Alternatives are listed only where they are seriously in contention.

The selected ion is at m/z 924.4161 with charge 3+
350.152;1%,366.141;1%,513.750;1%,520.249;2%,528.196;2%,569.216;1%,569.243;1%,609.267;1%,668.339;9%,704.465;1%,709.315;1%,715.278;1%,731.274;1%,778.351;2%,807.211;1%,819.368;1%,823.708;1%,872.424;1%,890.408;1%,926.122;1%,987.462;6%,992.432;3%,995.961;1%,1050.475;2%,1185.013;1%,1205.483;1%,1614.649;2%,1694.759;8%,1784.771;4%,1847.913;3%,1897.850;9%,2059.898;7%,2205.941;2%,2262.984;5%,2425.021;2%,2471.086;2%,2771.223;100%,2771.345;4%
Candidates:
  SSEKNEDFAAHPGEDAVPTGPDC(pam)QAK | 0.60
  other | 0.40
Neutral mass: 2770.226 Da
Marked peaks:
m/z 520.249: y4
m/z 778.351: y15²⁺
m/z 890.408: y8
m/z 987.462: y9
m/z 1614.649: b15
m/z 1784.771: b17
m/z 2771.223: precursor

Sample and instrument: The sample was sourced from Homo sapiens. The protease used was trypsin. Data acquired on timsTOF Pro.